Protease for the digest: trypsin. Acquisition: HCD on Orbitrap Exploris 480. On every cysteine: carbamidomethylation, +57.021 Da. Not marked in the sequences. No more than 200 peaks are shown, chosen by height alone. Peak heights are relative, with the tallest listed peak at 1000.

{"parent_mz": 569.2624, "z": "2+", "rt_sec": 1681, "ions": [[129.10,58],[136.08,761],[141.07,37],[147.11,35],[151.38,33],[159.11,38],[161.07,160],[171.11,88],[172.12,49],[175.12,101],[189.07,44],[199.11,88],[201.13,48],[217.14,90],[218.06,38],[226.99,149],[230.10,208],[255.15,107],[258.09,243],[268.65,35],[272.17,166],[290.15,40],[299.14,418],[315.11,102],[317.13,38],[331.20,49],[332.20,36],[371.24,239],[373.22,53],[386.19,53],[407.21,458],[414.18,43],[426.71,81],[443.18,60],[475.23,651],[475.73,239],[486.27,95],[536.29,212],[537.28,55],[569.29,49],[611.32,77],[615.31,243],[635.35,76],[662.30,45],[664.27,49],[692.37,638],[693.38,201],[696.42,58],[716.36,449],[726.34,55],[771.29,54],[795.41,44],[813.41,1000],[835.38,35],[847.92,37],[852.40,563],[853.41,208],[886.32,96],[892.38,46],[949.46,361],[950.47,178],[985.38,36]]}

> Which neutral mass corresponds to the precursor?
Neutral mass = 2 × (m/z − 1.00728) = 1136.510 Da.

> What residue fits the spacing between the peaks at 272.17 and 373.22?
The gap is 101.05, which matches threonine (T), residue mass 101.05.

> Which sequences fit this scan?
GMPCGVYTPR
Posterior probability: 99%
Close rivals: none found

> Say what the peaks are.
136.08: Y immonium, 161.07: a2, 171.11: TP-CO internal, 175.12: y1, 189.07: b2, 199.11: TP internal, 218.06: CG internal, 230.10: PC-CO internal, 255.15: y2-NH3, 258.09: PC internal, 272.17: y2, 315.11: PCG internal, 317.13: CGV internal, 373.22: y3, 414.18: PCGV internal, 426.71: y7++, 475.23: y8++, 475.73: y8++ iso1, 536.29: y4, 635.35: y5, 692.37: y6, 693.38: y6 iso1, 835.38: y7-NH3, 852.40: y7, 853.41: y7 iso1, 949.46: y8, 950.47: y8 iso1

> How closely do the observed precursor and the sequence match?
The expected m/z is 569.2626, making the error -0.4 ppm.